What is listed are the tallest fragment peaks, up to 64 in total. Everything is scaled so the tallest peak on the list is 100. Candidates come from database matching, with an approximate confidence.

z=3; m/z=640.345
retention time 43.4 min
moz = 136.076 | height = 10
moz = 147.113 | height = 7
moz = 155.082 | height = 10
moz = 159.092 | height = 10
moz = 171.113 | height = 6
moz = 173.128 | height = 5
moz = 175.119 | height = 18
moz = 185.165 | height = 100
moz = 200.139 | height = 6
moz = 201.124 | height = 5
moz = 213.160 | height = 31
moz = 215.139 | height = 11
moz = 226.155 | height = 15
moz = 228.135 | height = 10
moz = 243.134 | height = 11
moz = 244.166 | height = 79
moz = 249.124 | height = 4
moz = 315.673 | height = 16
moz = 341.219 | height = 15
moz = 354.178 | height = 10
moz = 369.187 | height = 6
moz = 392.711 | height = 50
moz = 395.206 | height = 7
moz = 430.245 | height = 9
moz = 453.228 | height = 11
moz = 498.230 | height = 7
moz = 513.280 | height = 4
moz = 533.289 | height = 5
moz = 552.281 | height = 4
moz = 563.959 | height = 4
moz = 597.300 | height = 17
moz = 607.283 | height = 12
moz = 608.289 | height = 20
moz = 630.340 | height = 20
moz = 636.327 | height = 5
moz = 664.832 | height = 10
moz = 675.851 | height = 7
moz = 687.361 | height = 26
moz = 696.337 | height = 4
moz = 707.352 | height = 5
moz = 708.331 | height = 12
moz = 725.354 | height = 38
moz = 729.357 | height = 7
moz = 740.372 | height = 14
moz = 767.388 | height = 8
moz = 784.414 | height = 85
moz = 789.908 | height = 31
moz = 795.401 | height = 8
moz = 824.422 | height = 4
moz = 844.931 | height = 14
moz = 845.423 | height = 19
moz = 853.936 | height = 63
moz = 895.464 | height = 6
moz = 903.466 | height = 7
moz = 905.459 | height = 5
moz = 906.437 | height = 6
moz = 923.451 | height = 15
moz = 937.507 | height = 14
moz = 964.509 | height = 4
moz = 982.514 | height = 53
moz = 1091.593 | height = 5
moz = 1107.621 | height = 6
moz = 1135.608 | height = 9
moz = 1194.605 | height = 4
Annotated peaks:
155.08  PG internal
175.12  y_1
185.17  a_2
200.14  VQ-28 internal
213.16  b_2
228.14  VQ internal
315.67  y_5(2+)
341.22  b_3
369.19  RPD internal
392.71  y_7(2+)
498.23  ERPD internal
513.28  QVER internal
533.29  y_4
630.34  y_5
675.85  y_12(2+)
687.36  y_6
740.37  y_13(2+)
767.39  y_7-17
784.41  y_7
789.91  y_14(2+)
844.93  y_15-18(2+)
845.42  y_15-17(2+)
853.94  y_15(2+)
903.47  y_16(2+)
937.51  b_8
964.51  y_9-18
982.51  y_9
1107.62  a_10
1135.61  b_10
Top hit: LVQVERPDPTPGPMQVR, almost certain
Monoisotopic mass: 1918.0095 Da; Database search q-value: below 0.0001; Protein: Oxidoreductase, zinc-binding dehydrogenase family (MXAN_2314, Q1D9Y9); Protein positions: 15-31; Precursor neutral mass: 1918.013 Da

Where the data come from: Taxon: Myxococcus xanthus DK 1622. Recorded for this sample: strain: DK1622 derivative. Protease: trypsin. The instrument used was Q Exactive.